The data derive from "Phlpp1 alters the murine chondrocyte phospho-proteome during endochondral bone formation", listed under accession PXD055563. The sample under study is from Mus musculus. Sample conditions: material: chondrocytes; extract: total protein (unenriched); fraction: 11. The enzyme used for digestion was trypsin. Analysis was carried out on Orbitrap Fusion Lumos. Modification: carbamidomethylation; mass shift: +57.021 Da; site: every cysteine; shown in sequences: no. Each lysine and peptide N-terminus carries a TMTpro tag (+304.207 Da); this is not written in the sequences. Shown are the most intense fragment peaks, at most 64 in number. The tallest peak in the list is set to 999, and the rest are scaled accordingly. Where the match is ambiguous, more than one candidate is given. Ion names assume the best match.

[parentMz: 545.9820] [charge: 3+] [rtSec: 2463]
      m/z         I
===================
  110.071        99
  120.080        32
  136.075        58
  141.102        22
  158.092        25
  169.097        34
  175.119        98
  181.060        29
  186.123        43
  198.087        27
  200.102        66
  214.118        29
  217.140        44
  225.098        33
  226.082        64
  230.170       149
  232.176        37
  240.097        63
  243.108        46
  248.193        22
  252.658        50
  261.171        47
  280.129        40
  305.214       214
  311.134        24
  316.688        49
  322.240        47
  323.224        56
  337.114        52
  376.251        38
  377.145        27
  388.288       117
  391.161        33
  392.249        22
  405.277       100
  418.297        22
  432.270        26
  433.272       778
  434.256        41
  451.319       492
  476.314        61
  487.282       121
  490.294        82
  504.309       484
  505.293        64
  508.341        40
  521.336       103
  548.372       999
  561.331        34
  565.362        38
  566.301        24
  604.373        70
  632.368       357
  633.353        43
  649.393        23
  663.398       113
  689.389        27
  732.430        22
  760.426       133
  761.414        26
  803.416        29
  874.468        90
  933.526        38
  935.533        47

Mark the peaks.
186.123 = NV-CO internal; 200.102 = AQ internal; 214.118 = NV internal; 243.108 = QN internal; 305.214 = intact tag; 405.277 = a1; 433.272 = b1; 451.319 = y1; 476.314 = a2; 487.282 = b2-NH3; 504.309 = b2; 548.372 = y2; 604.373 = a3; 632.368 = b3; 663.398 = y3; 732.430 = a4; 760.426 = b4; 874.468 = b5

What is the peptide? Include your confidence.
{"QAQQNVDPK": "confident, 99%"}

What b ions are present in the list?
b1, b2, b3, b4 and b5.

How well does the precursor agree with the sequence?
The expected m/z is 545.9818, making the error +0.3 ppm.